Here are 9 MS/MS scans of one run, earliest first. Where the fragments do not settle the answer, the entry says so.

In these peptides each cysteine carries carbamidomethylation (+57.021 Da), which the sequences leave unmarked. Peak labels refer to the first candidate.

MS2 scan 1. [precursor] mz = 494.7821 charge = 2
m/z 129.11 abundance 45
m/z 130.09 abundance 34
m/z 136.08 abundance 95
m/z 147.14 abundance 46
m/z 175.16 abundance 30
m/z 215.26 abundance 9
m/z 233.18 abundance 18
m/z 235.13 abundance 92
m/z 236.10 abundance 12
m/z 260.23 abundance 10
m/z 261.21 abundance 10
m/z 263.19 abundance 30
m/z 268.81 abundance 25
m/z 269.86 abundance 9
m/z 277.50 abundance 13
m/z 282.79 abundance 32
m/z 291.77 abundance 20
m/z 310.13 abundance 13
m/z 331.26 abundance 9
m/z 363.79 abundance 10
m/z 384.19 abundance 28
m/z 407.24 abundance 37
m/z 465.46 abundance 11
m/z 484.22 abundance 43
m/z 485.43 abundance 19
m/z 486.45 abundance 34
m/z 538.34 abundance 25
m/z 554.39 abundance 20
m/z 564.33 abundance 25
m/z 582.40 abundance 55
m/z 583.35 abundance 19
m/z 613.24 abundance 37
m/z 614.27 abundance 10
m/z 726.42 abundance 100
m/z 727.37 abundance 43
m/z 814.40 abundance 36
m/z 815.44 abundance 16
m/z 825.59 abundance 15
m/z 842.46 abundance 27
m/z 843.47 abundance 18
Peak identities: no ion series assigned
ID: not identified

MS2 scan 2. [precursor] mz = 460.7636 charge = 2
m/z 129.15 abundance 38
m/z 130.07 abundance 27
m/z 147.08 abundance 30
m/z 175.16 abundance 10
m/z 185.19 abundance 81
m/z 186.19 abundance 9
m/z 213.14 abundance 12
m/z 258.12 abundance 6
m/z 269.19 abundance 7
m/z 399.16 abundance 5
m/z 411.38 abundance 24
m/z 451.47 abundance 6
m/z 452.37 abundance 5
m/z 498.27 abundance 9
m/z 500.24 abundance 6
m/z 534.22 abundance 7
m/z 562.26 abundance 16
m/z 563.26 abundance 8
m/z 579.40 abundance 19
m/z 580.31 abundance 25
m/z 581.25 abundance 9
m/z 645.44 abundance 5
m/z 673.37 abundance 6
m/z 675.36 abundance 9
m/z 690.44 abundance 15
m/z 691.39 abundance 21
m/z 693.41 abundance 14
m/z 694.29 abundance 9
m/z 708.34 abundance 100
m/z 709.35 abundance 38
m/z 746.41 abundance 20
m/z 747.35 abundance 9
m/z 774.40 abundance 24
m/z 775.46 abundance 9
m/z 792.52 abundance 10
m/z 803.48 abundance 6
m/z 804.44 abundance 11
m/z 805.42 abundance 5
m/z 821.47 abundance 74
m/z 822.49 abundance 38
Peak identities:
708.34,y5
185.19,a2
821.47,y6
822.49,y6 13C
709.35,y5 13C
129.15,y1-H2O
147.08,y1
774.40,b6
411.38,y6 2+
691.39,y5-NH3
746.41,a6
579.40,y4
562.26,y4-NH3
690.44,y5-H2O
213.14,b2
804.44,y6-NH3
775.46,b6 13C
498.27,b4
803.48,y6-H2O
258.12,y2-H2O
805.42,y6-NH3 13C
645.44,b5
ID: VIERFEK [probable]

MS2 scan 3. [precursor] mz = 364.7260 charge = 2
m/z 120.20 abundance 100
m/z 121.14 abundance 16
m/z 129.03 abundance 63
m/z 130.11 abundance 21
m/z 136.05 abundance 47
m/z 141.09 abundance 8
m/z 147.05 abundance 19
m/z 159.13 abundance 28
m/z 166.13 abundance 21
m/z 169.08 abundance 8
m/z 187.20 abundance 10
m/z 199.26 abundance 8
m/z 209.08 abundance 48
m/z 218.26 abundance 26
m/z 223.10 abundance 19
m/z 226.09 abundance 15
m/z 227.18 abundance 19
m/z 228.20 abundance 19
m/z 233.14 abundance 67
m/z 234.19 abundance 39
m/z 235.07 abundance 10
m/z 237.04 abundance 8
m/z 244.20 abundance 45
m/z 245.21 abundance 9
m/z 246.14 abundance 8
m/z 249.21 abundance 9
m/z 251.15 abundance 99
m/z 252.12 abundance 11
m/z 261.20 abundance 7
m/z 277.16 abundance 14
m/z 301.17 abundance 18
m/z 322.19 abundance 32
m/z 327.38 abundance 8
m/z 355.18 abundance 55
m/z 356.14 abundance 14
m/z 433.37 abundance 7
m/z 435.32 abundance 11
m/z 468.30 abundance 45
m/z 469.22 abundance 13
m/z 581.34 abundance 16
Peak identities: no ion series assigned
ID: unassigned

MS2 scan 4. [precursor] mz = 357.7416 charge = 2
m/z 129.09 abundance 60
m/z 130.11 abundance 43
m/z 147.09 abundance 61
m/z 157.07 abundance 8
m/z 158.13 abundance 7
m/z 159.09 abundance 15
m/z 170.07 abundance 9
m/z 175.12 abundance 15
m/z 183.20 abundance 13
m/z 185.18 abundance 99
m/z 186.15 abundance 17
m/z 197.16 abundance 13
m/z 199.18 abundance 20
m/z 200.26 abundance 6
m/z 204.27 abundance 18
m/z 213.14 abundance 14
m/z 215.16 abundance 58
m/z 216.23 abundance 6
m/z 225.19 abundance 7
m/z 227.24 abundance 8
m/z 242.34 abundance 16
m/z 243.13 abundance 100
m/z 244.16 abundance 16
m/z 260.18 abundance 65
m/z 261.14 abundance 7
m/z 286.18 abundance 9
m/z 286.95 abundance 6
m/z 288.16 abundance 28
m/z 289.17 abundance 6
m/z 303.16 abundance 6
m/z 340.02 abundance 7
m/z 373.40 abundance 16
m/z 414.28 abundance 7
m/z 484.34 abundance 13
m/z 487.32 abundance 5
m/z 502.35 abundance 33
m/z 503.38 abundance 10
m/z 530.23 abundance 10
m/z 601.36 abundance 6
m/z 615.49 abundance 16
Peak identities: no ion series assigned
ID: no reliable match

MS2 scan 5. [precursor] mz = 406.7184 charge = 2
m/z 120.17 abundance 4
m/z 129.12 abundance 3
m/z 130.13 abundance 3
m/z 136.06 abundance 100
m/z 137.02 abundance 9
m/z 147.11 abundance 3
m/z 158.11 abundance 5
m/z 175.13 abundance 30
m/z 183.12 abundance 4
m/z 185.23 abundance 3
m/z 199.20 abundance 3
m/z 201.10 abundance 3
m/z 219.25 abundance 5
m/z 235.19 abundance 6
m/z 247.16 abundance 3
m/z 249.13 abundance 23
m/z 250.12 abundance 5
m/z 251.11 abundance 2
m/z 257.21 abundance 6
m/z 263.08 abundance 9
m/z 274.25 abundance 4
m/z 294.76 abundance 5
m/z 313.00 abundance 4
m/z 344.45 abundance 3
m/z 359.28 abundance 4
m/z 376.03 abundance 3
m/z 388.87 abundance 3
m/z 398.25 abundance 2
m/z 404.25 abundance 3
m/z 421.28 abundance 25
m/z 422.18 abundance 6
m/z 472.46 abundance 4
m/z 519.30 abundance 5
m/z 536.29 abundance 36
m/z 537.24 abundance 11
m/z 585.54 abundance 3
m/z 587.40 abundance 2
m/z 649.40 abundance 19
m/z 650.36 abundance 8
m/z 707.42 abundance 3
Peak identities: no ion series assigned
ID: no peptide assigned

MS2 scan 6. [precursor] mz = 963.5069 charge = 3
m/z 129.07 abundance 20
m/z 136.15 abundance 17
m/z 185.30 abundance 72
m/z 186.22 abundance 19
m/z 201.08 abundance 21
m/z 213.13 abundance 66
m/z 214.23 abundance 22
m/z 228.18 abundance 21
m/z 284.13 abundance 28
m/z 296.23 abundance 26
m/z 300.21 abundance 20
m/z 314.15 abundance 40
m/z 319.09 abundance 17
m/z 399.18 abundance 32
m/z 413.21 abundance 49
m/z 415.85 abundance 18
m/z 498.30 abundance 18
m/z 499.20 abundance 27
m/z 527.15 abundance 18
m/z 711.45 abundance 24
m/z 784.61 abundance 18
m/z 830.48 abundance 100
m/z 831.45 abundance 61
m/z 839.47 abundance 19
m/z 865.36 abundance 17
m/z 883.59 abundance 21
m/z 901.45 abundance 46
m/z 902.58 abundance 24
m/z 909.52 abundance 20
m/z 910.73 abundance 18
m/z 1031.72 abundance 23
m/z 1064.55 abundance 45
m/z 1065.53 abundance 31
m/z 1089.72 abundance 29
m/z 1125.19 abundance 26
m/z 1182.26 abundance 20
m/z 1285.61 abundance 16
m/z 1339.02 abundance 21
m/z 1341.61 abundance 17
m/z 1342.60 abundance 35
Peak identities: no ion series assigned
ID: no peptide assigned

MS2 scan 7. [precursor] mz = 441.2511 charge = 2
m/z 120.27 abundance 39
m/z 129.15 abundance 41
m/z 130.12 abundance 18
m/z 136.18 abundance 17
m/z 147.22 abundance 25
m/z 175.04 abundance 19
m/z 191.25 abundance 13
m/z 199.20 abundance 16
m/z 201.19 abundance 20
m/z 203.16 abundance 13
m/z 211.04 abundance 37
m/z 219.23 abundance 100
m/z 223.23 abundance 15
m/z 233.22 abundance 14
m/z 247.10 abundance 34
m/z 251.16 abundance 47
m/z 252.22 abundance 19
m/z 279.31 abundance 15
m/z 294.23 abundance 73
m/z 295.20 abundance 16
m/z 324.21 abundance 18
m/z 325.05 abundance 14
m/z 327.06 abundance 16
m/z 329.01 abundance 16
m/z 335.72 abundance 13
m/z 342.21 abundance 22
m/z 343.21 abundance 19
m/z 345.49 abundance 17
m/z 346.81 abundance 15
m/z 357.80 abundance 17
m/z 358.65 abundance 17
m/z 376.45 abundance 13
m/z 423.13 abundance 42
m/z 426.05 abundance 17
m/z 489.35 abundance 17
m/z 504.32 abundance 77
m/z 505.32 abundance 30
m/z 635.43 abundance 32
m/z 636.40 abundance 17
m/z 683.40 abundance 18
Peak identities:
219.23,a2
504.32,y4
294.23,y2
129.15,y1-H2O
120.27,imm F
247.10,b2
635.43,y5
505.32,y4 13C
147.22,y1
636.40,y5 13C
ID: VFMPLFK [uncertain]

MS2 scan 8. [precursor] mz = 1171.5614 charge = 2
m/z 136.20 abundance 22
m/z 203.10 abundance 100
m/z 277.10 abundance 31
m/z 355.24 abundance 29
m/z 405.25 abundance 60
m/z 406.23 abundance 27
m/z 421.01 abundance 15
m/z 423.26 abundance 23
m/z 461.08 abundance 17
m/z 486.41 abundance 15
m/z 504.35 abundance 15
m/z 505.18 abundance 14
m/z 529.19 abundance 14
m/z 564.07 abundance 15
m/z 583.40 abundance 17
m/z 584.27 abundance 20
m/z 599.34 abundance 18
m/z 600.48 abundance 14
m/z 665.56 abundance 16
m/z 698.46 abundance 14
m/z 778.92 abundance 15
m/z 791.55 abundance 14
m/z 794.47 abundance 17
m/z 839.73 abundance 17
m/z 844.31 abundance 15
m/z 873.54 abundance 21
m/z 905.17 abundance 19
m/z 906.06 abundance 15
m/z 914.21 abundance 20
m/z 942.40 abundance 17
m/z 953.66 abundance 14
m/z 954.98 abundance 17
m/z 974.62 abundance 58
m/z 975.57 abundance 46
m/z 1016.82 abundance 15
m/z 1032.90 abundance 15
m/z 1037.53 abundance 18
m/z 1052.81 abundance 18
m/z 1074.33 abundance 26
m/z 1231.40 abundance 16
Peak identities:
203.10,y2
974.62,b8
975.57,b8 13C
277.10,b2
136.20,imm Y
778.92,b13 2+
844.31,b7-NH3
ID: FEVDIKELPEQIDTSTYMPS [favoured]

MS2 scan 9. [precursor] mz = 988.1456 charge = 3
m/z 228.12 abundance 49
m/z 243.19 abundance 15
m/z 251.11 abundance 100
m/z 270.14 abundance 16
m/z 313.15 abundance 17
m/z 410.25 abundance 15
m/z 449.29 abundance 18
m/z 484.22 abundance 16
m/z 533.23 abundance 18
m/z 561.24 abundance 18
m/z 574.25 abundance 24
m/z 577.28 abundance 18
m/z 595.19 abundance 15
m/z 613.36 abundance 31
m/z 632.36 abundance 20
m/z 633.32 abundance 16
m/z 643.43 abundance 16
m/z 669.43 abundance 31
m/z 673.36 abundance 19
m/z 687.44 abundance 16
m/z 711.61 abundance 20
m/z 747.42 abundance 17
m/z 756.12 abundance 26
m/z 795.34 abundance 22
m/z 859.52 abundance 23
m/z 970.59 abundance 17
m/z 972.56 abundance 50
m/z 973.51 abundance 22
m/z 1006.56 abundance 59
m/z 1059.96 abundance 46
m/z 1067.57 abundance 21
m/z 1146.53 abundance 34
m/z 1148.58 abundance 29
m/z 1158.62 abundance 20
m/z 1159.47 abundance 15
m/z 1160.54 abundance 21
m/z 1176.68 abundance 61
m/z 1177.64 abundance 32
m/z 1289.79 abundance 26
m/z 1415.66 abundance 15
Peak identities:
972.56,y9
228.12,b2
1146.53,y11
613.36,b6
859.52,b15 2+
973.51,y9 13C
533.23,y5
313.15,a3
747.42,y7
ID: [Acetyl]-ANLNSAIDSVFWDQNVSSPQTLEGTAR [probable]

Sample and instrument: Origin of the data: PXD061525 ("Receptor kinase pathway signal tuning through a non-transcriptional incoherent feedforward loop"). Sample organism: Arabidopsis thaliana. Experimental condition: treatment: mock; material: seedlings; time: 2 h treatment; extract: anti-GFP immunoprecipitate, MAKR5 gel band 60-100 kDa. The digesting enzyme was trypsin. Which instrument? Orbitrap Fusion. Fragments were measured at unit resolution, so match them within 0.5 m/z.